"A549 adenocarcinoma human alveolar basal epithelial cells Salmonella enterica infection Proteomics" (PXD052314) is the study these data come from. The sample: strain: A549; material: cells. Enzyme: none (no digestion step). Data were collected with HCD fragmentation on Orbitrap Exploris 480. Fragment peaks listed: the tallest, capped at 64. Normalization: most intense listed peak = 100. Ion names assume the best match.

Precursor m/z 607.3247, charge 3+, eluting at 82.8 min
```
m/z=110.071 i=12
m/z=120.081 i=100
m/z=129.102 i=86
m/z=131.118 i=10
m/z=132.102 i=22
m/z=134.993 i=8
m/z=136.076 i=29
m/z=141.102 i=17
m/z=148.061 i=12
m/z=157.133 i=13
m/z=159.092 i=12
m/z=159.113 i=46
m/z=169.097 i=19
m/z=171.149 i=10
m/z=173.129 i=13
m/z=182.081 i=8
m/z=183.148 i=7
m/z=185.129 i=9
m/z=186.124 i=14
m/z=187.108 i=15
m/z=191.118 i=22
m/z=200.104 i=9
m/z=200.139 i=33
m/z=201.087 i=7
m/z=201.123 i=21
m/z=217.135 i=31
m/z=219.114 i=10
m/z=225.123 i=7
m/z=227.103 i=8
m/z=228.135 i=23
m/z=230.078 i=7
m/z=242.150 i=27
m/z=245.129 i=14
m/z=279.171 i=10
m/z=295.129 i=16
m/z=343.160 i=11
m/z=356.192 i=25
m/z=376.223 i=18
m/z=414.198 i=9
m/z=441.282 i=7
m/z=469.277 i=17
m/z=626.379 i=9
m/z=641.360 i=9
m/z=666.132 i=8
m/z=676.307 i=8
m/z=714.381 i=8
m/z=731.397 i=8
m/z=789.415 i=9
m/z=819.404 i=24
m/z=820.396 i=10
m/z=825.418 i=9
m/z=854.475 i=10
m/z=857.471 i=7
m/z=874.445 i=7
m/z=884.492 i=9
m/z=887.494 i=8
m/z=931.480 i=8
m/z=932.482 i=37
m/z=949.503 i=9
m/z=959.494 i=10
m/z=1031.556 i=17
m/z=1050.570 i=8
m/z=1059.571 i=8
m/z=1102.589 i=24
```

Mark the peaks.
120.081 [Imm-F] | 132.102 [y1] | 191.118 [a2] | 219.114 [b2] | 279.171 [y2] | 343.160 [IND internal] | 376.223 [y3] | 414.198 [AIND internal] | 789.415 [y7] | 819.404 [b8] | 932.482 [b9] | 1031.556 [b10] | 1102.589 [b11]

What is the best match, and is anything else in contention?
AFNSGKVDIVAINDPFI
Confidence in the match: very strong

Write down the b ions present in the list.
b2, b8, b9, b10 and b11.